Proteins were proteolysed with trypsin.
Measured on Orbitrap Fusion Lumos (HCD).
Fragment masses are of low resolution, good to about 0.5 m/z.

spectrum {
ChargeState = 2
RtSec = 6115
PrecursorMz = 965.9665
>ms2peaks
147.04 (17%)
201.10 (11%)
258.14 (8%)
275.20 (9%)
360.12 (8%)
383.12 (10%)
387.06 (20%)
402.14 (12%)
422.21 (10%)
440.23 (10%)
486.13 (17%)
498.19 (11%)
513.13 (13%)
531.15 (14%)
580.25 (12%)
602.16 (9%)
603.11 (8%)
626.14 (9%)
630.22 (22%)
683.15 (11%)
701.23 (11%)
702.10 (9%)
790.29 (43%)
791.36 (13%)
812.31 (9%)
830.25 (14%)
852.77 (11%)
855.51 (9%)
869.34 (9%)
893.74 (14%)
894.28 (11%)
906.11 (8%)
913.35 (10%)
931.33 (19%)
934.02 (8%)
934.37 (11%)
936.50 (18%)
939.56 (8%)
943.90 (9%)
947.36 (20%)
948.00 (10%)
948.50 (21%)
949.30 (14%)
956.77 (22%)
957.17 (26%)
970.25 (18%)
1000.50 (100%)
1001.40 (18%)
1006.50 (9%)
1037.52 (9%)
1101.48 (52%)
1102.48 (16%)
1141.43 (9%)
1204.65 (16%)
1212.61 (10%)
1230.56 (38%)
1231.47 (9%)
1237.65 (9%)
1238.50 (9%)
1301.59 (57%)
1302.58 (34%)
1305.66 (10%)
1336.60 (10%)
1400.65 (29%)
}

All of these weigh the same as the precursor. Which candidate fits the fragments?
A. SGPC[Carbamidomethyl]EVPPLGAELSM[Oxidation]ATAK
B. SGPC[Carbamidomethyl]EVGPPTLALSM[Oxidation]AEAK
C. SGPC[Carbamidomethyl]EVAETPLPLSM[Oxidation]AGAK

C fits best.

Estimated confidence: 0.99
Ion assignments: 147.04 is y1; 201.10 is y2-NH3; 258.14 is y3-NH3; 275.20 is y3; 402.14 is b4; 513.13 is b5-H2O; 531.15 is b5; 580.25 is y6; 602.16 is a6; 630.22 is b6; 683.15 is b7-H2O; 701.23 is b7; 790.29 is y8; 791.36 is y8 isotope; 812.31 is b8-H2O; 830.25 is b8; 913.35 is b9-H2O or y18-H2O++; 931.33 is b9; 957.17 is prec-H2O++; 1000.50 is y10; 1001.40 is y10 isotope; 1101.48 is y11; 1102.48 is y11 isotope; 1141.43 is b11; 1230.56 is y12; 1231.47 is y12 isotope; 1301.59 is y13; 1302.58 is y13 isotope; 1400.65 is y14